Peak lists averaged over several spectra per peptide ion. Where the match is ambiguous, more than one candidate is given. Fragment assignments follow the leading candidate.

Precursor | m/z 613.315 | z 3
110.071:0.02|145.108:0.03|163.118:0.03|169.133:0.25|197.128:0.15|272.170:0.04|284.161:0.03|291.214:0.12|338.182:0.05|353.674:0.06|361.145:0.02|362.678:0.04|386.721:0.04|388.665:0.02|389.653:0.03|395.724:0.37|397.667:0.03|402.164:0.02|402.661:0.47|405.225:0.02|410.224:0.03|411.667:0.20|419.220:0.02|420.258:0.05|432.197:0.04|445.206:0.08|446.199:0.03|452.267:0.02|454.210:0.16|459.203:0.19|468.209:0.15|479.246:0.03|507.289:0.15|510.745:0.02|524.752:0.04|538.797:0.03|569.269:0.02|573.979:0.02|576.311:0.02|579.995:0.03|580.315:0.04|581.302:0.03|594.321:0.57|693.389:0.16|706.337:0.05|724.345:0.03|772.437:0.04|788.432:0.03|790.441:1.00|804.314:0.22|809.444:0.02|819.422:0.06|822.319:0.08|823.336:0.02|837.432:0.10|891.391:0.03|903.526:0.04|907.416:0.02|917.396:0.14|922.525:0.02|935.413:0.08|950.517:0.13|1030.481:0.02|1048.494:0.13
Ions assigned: 291.214 = y1+, 420.258 = y2+, 507.289 = y3+, 594.321 = y4+, 693.389 = y5+, 790.441 = y6+, 395.724 = y6++, 903.526 = y7+, 452.267 = y7++, 410.224 = b2+, 361.145 = b5++, 822.319 = b6+, 411.667 = b6++, 935.413 = b7+, 468.209 = b7++, 1048.494 = b8+, 524.752 = b8++, 576.311 = y4-H2O+, 772.437 = y6-H2O+, 386.721 = y6-H2O++, 479.246 = b3-H3PO4+, 724.345 = b6-H3PO4+, 804.314 = b6-H2O+, 362.678 = b6-H3PO4++, 402.661 = b6-H2O++, 837.432 = b7-H3PO4+, 917.396 = b7-H2O+, 419.220 = b7-H3PO4++, 459.203 = b7-H2O++, 950.517 = b8-H3PO4+, 1030.481 = b8-H2O+, 907.416 = a7+, 169.133 = internal-PV-CO, 197.128 = internal-PV, 284.161 = internal-PVS, 110.071 = imm. H, 145.108 = tag ion
Assignment: (+144.10)-QHS(+79.97)SGTLLPVSSEK(+144.10)
Probability: 0.75
Could also be: (+144.10)-QHSS(+79.97)GTLLPVSSEK(+144.10) (0.20)
From protein: Exocyst complex component 1 (Exoc1, Q8R3S6) | Protein's organism: Mus musculus

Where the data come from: The analysed material came from Mus musculus. The method of fragmentation was HCD.